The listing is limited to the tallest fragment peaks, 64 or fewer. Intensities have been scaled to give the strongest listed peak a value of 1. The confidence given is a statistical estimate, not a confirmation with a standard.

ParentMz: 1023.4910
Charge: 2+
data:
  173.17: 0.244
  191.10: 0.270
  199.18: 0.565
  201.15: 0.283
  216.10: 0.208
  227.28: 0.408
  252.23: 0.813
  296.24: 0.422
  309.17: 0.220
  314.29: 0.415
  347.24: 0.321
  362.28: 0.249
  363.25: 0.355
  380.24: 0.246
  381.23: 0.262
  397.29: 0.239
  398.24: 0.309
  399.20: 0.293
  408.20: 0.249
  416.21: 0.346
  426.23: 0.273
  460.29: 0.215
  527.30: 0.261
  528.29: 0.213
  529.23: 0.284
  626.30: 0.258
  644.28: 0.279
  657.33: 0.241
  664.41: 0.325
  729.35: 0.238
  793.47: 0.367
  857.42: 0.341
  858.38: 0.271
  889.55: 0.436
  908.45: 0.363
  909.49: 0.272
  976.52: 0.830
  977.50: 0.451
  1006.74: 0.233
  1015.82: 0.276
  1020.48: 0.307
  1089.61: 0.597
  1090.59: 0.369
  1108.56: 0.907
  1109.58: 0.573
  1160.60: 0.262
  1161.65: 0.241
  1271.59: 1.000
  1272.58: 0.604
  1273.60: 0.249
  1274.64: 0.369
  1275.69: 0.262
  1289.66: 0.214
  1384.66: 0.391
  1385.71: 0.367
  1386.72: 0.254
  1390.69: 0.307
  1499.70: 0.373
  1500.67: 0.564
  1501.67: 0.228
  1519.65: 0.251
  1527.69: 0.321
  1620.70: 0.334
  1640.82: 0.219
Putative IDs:
  SMGGTLDLYSIDEHFQPK(+8.01) (confidence 99%)
Calculated monoisotopic mass: 2044.9655 Da
Precursor error: +0.9 ppm
Backbone bonds with an ion: 11 of 17
Protein's organism: Homo sapiens
Order not shown by the fragments: S1-G4, T5-L6, S10-I11, P17-K18
Explained peaks: [(191.10, "a2"), (201.15, "b2-H2O"), (252.23, "y2"), (362.28, "y3-H2O"), (363.25, "y3-NH3"), (380.24, "y3"), (416.21, "b5-H2O"), (527.30, "y4"), (529.23, "b6-H2O"), (644.28, "b7-H2O"), (664.41, "y5"), (793.47, "y6"), (857.42, "y14²⁺"), (908.45, "y7"), (1108.56, "y9"), (1109.58, "y9 M+1"), (1271.59, "y10"), (1272.58, "y10 M+1"), (1384.66, "y11"), (1385.71, "y11 M+1"), (1499.70, "y12"), (1519.65, "b14")]

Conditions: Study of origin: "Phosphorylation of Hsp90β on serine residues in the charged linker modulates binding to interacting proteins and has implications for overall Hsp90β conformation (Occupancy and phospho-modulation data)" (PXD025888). Derived from Homo sapiens. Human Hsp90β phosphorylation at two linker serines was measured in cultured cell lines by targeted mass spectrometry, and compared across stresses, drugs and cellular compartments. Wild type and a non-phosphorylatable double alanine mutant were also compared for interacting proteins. Instrument used: Orbitrap Fusion. MS2 resolution: low (0.5 m/z tolerance).